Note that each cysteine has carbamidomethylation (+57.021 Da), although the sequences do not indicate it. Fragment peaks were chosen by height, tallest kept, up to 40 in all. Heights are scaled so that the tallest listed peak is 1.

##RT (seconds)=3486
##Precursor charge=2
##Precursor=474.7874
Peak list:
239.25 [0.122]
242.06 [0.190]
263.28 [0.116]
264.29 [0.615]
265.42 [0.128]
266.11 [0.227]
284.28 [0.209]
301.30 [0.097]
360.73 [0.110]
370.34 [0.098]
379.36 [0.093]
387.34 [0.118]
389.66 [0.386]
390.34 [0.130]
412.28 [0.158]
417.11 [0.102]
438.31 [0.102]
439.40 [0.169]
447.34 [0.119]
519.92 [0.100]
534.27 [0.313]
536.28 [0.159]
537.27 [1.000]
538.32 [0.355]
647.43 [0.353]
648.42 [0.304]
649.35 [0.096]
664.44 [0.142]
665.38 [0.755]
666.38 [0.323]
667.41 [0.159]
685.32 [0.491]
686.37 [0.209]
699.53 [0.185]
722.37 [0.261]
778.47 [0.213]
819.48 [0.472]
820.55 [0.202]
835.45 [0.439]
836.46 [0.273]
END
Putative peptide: LGLQASDIK(+4)
Confidence: almost certain, 99%
Modifications: a SILAC label on K9 | Formula: C41H69[2H]4N11O14 | Monoisotopic mass: 947.5590 Da | Error: +1.4 ppm | Backbone bonds with an ion: 6 of 8 | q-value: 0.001 | Taxon: Homo sapiens | Order not shown by the fragments: A5-S6, I8-K9
Ions assigned:
264.29	y2
266.11	b3-H2O
284.28	b3
379.36	y3
389.66	y7++
412.28	b4
537.27	y5
538.32	y5 isotope
665.38	y6
666.38	y6 isotope
685.32	b7
686.37	b7 isotope
778.47	y7
835.45	y8
836.46	y8 isotope

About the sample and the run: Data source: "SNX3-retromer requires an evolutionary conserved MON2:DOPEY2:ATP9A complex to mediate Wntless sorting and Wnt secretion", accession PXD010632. Sample source (organism): Homo sapiens. Experimental condition: strain: RPE-1; material: cell lysate; extract: GFP nanotrap immunoprecipitation; silac channels: GFP (light), GFP-SNX3 (medium), GFP-SNX12 (heavy). Proteolysis: trypsin. Fragmentation was carried out by CID, with LTQ Orbitrap Velos as the instrument. Fragments were measured at unit resolution, so match them within 0.5 m/z.